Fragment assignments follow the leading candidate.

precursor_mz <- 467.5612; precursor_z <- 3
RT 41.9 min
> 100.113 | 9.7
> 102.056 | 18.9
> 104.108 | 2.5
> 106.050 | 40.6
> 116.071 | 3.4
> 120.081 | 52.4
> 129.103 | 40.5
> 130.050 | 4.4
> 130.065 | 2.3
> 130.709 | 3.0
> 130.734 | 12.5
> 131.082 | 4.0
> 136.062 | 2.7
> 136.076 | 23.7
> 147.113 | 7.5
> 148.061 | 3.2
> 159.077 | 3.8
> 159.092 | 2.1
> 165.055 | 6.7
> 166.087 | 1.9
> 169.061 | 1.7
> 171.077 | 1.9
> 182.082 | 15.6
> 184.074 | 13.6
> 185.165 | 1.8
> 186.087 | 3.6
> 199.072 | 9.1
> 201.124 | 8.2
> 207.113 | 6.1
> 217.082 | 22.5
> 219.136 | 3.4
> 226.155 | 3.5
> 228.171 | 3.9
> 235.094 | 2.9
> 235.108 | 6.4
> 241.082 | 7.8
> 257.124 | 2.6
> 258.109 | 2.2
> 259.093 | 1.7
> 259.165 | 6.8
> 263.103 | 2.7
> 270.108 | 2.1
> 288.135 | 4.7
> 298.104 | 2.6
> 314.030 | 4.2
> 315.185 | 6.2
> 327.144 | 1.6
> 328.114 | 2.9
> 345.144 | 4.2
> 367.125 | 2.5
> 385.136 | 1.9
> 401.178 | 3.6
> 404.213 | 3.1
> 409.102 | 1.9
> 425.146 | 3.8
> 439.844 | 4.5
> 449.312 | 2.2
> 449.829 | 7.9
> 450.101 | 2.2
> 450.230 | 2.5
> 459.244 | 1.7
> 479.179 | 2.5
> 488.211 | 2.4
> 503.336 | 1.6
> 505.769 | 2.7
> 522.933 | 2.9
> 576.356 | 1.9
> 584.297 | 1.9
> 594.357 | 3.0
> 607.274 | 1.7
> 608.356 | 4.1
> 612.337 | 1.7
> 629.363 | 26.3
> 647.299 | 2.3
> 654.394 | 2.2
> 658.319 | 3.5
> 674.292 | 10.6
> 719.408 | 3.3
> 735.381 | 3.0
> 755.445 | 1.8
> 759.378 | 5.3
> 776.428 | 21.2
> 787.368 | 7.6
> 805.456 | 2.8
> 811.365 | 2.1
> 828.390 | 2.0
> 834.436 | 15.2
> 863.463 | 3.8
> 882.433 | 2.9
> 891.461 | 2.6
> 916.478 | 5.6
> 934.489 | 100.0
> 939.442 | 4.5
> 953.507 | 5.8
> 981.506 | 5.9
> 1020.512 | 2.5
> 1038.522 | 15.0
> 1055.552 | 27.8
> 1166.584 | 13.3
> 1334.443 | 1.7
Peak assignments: Imm-E at 102.056, y1+ at 106.050, Imm-F at 120.081, y2-H2O+ at 217.082, b2+ at 228.171, y2+ at 235.094, y3-H2O+ at 345.144, internal-FSED at 479.179, b4+ at 503.336, b6+ at 719.408, b7+ at 834.436, a8+ at 953.507, b8+ at 981.506, b9-H2O+ at 1020.512, b9+ at 1038.522, b10+ at 1166.584
Proposed sequence: VKKFSEDFGQES
Match probability: 0.99
Chemical formula: C62H93N15O22 | Explained intensity: 27% | Bonds covered: 8 of 11 | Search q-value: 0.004 | Measured neutral mass: 1399.662 Da | Residues the ladder does not order: V1-K2, K3-F4, S5-E6

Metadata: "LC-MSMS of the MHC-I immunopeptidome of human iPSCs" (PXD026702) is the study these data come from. Sample: Homo sapiens. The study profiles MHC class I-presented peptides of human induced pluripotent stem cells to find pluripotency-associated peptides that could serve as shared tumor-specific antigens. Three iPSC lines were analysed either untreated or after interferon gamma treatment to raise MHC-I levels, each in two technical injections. Digestion enzyme: none used. The experiment used Q Exactive HF as its mass spectrometer.